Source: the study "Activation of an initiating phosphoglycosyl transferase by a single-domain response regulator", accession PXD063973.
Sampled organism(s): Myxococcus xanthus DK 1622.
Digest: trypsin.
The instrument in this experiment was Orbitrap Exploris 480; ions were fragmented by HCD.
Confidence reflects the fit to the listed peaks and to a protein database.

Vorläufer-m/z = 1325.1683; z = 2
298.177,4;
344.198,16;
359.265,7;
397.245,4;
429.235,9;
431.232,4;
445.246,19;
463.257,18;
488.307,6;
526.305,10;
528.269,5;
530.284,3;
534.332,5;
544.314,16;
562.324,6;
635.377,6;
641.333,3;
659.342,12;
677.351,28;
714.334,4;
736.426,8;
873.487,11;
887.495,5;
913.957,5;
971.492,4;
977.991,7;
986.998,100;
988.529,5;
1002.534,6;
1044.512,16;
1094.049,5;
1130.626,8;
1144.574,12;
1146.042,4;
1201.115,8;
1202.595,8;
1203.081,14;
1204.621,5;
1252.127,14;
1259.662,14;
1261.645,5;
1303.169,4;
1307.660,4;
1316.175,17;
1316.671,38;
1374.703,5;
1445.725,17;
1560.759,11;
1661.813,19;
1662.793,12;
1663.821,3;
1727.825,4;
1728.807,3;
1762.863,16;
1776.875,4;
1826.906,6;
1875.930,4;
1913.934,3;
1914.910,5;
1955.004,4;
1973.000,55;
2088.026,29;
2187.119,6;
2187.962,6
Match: FTLTVDPLTTDADEKEHTFELVK [uncertain] or FTITVDPLTTDADEKEHTFELVK [uncertain]
Leucine and isoleucine cannot be told apart here.
Precursor neutral mass: 2648.322 Da
Ions assigned (first sequence): 344.20 b3-H2O | 359.27 y3 | 429.24 int(LTVD) | 445.25 b4-H2O | 463.26 b4 | 488.31 y4 | 528.27 int(PLTTD) | 534.33 a5 | 544.31 b5-H2O | 562.32 b5 | 635.38 y5 | 659.34 b6-H2O | 677.35 b6 | 736.43 y6 | 873.49 y7 | 887.50 b8 | 977.99 y17-H2O++ | 987.00 y17++ | 988.53 b9 | 1002.53 y8 | 1044.51 y18++ | 1094.05 y19++ | 1130.63 y9 | 1144.57 y20++ | 1146.04 b20++ | 1201.12 y21++ | 1202.60 b21++ | 1204.62 b11 | 1252.13 b22++ | 1259.66 y10 | 1316.18 prec-H2O++ | 1316.67 prec-NH3++ | 1374.70 y11 | 1445.73 y12 | 1560.76 y13 | 1661.81 y14 | 1762.86 y15 | 1776.88 b16 | 1875.93 y16 | 1913.93 b17 | 1955.00 y17-H2O | 1973.00 y17 | 2088.03 y18 | 2187.12 y19